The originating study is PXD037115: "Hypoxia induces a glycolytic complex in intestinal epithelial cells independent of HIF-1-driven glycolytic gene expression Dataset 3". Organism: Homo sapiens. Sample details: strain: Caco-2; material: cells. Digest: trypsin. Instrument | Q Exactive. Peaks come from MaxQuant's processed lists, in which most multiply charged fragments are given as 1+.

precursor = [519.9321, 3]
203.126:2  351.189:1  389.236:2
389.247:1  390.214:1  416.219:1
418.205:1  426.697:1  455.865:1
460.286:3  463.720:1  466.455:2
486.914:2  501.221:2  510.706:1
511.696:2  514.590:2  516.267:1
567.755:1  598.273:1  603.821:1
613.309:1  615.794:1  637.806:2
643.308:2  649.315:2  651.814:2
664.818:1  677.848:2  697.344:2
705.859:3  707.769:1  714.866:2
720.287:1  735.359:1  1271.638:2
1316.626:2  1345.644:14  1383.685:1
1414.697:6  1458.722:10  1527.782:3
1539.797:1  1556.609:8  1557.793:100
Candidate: VLAFLSSVAGDALTR, carrying a calcium ion in place of two protons (+37.947 Da) at an undetermined site (confidence 40%); EVNERQARELADK (confidence 5%)
Observed mass: 1556.774 Da
Peak labels (best match): 389.247 -> y3, 460.286 -> y4, 637.806 -> y12 2+, 1345.644 -> y13, 1458.722 -> y14, 486.914 -> y14 3+, 1383.685 -> b14, 664.818 -> y13-NH3 2+, 1557.793 -> p